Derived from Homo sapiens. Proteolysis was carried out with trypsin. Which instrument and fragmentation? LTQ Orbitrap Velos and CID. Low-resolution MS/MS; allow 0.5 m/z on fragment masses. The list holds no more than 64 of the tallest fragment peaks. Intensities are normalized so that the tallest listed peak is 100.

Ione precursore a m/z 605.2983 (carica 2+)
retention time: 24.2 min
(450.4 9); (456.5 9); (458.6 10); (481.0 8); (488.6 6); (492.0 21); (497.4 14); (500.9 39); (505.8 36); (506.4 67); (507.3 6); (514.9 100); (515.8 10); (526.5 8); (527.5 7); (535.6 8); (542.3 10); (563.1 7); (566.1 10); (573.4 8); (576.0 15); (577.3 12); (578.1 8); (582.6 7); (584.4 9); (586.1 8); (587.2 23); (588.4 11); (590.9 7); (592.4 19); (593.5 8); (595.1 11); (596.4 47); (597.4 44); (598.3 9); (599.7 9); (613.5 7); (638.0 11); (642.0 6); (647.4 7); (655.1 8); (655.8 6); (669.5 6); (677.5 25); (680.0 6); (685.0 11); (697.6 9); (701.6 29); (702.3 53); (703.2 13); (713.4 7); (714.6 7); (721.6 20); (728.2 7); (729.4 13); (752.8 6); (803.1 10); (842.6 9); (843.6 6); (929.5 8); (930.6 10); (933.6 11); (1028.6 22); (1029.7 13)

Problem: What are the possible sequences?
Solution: YLQAHTQSVY (very likely)

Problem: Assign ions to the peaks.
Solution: b9++ or y9-H2O++ at 514.9, parent-H2O++ at 596.4, b9 at 1028.6, b9 M+1 at 1029.7, y8 at 933.6, b7 at 842.6, b8 at 929.5, b6 at 714.6, b5 at 613.5

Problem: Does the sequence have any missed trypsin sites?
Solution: It has none.

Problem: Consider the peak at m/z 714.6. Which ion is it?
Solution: m/z 714.6 is b6: the first 6 residues (YLQAHT), charge 1+.

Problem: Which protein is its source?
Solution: ETS domain-containing transcription factor ERF (ERF, P50548), residues 313 to 322.